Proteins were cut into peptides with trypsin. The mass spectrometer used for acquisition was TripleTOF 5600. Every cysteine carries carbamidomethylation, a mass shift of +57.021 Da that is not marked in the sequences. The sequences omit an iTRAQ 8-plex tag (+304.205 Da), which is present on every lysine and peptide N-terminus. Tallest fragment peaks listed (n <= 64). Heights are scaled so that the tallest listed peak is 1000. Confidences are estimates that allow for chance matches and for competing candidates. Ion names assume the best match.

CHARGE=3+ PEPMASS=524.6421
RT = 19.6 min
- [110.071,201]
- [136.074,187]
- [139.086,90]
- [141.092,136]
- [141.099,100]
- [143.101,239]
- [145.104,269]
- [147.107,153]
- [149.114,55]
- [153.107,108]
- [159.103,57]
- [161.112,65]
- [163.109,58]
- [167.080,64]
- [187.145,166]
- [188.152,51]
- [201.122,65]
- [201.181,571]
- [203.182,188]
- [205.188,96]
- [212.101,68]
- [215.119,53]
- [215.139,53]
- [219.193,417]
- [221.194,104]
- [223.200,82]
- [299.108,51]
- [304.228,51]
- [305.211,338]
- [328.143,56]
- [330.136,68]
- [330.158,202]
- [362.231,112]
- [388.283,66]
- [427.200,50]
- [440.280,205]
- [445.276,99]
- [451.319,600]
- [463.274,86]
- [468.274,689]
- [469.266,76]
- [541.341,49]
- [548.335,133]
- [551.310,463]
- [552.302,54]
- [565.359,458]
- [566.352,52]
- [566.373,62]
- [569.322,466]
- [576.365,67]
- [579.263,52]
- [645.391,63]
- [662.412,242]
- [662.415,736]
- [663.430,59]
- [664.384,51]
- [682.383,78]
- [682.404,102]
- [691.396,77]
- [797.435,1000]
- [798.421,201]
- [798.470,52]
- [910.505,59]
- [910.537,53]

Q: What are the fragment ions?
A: 136.074 Y immonium; 187.145 int TI-CO; 212.101 int PN; 215.139 int TI; 305.211 whole tag; 440.280 a1; 451.319 y1; 468.274 b1; 548.335 y2-NH3; 551.310 b2-H2O; 565.359 y2; 569.322 b2; 645.391 y3-NH3; 662.415 y3; 682.404 b3; 797.435 b4; 910.505 b5

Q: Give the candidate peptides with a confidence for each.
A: YTIDLPNK
How sure: very high, 99%

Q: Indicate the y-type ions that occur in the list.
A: y1, y2 and y3.

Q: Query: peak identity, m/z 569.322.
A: Peak m/z 569.322 -> b2: the first 2 residues (YT), charge 1+.

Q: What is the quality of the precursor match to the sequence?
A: Compared with the calculated m/z (524.6466), the error amounts to -8.6 ppm.